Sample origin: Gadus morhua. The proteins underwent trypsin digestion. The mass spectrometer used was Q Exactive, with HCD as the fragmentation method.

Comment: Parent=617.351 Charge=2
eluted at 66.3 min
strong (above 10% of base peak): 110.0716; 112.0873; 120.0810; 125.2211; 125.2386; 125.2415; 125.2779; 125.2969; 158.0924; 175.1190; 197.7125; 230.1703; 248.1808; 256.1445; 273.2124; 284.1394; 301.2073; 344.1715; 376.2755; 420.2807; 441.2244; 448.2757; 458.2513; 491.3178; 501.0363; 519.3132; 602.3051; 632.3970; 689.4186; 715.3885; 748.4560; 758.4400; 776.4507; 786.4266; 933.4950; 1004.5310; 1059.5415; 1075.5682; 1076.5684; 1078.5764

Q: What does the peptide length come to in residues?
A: 9 residues.

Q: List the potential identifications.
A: (+229.16)-AFALGSPWR (prob. 0.99)

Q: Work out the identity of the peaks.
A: 112.0873 (Imm-R-NH3) | 120.0810 (Imm-F) | 158.0924 (y1-NH3) | 175.1190 (y1) | 230.1703 (whole tag) | 256.1445 (internal PW-CO) | 273.2124 (a1) | 284.1394 (internal PW) | 301.2073 (b1) | 344.1715 (y2-NH3) | 420.2807 (a2) | 441.2244 (y3-NH3) | 448.2757 (b2) | 458.2513 (y3) | 491.3178 (a3) | 519.3132 (b3) | 602.3051 (y5) | 632.3970 (b4) | 689.4186 (b5) | 715.3885 (y6) | 748.4560 (a6) | 758.4400 (b6-H2O) | 776.4507 (b6) | 786.4266 (y7) | 933.4950 (y8)

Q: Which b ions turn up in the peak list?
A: b1, b2, b3, b4, b5 and b6.

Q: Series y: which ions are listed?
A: y1, y3, y5, y6, y7 and y8.

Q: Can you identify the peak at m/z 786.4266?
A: m/z 786.4266 is identified as y7, representing the last 7 residues (ALGSPWR), charge 1+.